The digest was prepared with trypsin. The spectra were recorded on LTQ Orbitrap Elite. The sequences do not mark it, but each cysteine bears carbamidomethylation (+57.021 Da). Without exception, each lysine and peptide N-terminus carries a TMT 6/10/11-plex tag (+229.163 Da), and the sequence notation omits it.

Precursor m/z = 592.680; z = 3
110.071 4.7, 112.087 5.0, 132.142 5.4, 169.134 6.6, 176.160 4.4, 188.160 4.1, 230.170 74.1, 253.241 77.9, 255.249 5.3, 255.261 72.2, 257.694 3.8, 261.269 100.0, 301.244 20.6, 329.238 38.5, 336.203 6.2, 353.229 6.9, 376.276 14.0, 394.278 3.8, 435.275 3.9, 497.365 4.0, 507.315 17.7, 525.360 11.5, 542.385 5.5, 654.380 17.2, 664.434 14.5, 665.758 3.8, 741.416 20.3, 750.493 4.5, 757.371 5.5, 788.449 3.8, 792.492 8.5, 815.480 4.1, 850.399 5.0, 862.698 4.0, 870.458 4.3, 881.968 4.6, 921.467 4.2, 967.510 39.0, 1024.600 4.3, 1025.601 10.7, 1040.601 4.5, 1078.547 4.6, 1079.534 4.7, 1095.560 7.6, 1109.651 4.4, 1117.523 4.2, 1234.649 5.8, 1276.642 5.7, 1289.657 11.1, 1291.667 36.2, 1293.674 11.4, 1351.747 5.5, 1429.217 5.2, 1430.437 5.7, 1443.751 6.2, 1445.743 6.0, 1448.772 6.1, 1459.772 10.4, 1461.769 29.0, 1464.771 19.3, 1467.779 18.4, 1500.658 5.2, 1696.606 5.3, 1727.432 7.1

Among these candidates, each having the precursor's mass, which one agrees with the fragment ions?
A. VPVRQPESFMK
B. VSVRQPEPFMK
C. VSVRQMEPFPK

Final answer: A, VPVRQPESFMK.

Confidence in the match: secure
Matched peaks:
mz,ion
112.087,imm R-17
230.170,tag ion
301.244,a1
329.238,b1
353.229,PVR internal
376.276,y1
497.365,a3
507.315,y2
525.360,b3
654.380,y3
664.434,b4-17
741.416,y4
792.492,b5-17
870.458,y5
967.510,y6
1078.547,y7-17
1095.560,y7
1234.649,y8-17